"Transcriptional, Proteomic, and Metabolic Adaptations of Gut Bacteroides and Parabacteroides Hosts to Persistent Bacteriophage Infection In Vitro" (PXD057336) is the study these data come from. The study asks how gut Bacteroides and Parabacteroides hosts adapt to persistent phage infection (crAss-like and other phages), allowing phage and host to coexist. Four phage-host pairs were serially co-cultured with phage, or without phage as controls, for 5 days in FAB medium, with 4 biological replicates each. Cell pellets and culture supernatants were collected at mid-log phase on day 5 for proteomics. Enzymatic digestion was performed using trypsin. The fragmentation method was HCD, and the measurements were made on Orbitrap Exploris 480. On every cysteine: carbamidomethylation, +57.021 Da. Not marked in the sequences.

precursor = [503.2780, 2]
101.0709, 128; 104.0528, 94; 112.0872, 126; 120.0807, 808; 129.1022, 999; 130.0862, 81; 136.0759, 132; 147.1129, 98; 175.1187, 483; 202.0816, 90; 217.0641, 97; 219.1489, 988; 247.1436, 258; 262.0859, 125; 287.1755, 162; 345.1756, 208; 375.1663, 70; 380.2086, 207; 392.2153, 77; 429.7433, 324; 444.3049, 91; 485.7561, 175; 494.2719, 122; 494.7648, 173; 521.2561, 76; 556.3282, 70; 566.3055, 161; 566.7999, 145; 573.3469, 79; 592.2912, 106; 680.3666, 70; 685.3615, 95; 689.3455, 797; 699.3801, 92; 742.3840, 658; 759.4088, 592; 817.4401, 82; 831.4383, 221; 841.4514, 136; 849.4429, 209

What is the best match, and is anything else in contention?
FVGEEIRR
ID confidence: 0.99

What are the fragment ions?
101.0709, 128 unassigned; 104.0528, 94 unassigned; 112.0872, 126 imm. R-17; 120.0807, 808 imm. F; 129.1022, 999 unassigned; 130.0862, 81 unassigned; 136.0759, 132 unassigned; 147.1129, 98 unassigned; 175.1187, 483 y1; 202.0816, 90 unassigned; 217.0641, 97 unassigned; 219.1489, 988 a2; 247.1436, 258 b2; 262.0859, 125 unassigned; 287.1755, 162 y4^2; 345.1756, 208 unassigned; 375.1663, 70 unassigned; 380.2086, 207 y6^2; 392.2153, 77 unassigned; 429.7433, 324 y7^2; 444.3049, 91 y3; 485.7561, 175 unassigned; 494.2719, 122 parent-18^2; 494.7648, 173 parent-17^2; 521.2561, 76 unassigned; 556.3282, 70 unassigned; 566.3055, 161 unassigned; 566.7999, 145 unassigned; 573.3469, 79 y4; 592.2912, 106 unassigned; 680.3666, 70 unassigned; 685.3615, 95 y5-17; 689.3455, 797 unassigned; 699.3801, 92 unassigned; 742.3840, 658 y6-17; 759.4088, 592 y6; 817.4401, 82 unassigned; 831.4383, 221 b7; 841.4514, 136 y7-17; 849.4429, 209 unassigned
Another precursor seems to contribute: M[+15.9949]NLSNLKPAEGSTK/3 at m/z 502.59, with y1 147.1129, b2 262.0859, b3 375.1663, y4 392.2153, y5 521.2561, y6 592.2912, y7 689.3455, y8 817.4401